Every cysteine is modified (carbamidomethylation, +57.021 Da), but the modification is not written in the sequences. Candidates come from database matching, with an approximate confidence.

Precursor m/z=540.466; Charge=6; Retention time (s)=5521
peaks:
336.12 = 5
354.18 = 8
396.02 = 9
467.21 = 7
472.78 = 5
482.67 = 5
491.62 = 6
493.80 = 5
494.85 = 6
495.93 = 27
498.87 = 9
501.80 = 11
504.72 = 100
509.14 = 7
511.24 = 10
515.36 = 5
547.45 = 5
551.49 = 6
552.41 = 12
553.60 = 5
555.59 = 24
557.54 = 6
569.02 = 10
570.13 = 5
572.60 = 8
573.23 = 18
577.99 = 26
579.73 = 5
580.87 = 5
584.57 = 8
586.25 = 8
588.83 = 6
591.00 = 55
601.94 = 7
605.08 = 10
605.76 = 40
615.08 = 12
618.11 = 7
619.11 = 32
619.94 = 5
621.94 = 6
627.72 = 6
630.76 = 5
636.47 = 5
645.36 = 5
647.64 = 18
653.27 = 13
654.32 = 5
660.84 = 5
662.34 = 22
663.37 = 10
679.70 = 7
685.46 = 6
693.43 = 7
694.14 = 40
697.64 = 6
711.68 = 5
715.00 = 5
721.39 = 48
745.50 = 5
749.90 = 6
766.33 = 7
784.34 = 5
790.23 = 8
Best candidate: DTHIGELLAKAMERVGKEGVITVKEGRTIS
Estimated confidence: high
Modifications: none; Theoretical neutral mass: 3236.7551 Da; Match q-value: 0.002; Protein match: Heat shock protein 60, mitochondrial (hsp60, Q09864); Position in protein: 186-215; Protein's organism: Schizosaccharomyces pombe; Observed mass: 3236.752 Da; Order not shown by the fragments: D1-H3, G5-E6, L8-I21, T22-V23, E25-S30
Annotated peaks:
b3: 354.18
y7^2: 396.02
b4: 467.21
y9^2: 495.93
y10^2 or y16-18^3: 552.41
b6: 653.27
b6 13C: 654.32
y6: 662.34
y6 13C: 663.37
b7: 766.33

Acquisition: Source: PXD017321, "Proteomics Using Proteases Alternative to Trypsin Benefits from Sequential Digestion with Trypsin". The sample was sourced from Schizosaccharomyces pombe OY26. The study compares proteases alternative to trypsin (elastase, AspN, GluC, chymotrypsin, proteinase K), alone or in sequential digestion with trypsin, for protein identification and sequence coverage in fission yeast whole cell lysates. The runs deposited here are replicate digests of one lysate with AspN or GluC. Experimental condition: strain: oy26; material: whole cell lysate; extract: in-gel digest with AspN. Proteolytic enzyme: Asp-N. Fragment spectra were generated by CID and measured on LTQ Orbitrap Elite. MS2 resolution: low (0.5 m/z tolerance).